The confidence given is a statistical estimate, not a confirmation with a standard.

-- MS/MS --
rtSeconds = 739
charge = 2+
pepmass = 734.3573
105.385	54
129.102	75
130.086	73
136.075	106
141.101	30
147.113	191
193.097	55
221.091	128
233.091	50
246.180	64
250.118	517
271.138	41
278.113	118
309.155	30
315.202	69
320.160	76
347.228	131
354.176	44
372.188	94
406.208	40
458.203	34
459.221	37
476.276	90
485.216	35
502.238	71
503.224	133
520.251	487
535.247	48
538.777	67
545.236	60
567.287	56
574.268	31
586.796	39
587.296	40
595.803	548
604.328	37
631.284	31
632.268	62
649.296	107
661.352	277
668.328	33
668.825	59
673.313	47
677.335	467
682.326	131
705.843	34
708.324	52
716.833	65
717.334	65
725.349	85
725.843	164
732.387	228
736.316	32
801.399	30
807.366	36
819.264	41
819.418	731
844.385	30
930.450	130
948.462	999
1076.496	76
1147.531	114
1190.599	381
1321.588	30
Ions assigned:
129.10  y1-H2O
130.09  y1-NH3
136.08  Y immonium
147.11  y1
246.18  y2
250.12  a2
278.11  b2
347.23  y3
354.18  int. K[GG]E-H2O
372.19  int. K[GG]E
406.21  int. YK[GG]
459.22  int. K[GG]ES
476.28  y4
502.24  b3-H2O
503.22  b3-NH3
520.25  b3
535.25  int. YK[GG]E
586.80  y10-H2O++
587.30  y5-NH3
595.80  y10++
604.33  y5
631.28  b4-H2O
632.27  b4-NH3
649.30  b4
661.35  y6
668.33  y11-H2O++
668.83  y11-NH3++
677.34  y11++
725.35  precursor-H2O++
725.84  precursor-NH3++
732.39  y7
736.32  b5
801.40  y8-H2O
807.37  b6
819.42  y8
930.45  y9-H2O
948.46  y9
1190.60  y10
1321.59  b11
Suggested sequence: NYK[GG]ESAGQETVK [0.99]
Mods: a diglycine remnant of ubiquitin on K3 | Formula: C61H98N18O24 | Share of listed intensity explained: 82% | Protein's organism: Arabidopsis thaliana | Precursor neutral mass: 1466.700 Da | Residues the ladder does not order: none

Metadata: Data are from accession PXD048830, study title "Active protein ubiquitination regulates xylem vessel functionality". The sample derives from Arabidopsis thaliana. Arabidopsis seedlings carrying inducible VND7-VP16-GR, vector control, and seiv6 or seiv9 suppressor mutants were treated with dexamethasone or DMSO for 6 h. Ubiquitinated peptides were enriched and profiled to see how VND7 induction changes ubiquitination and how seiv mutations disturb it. The sample: material: seedling; treatment: dexamethasone (DEX); dose: 10 uM; time: 6 h; medium: Murashige and Skoog medium; extract: ubiquitin remnant (K-ε-GG) peptide immunoprecipitation. Proteins were digested with trypsin. Spectra from Q Exactive Plus, fragmentation method HCD.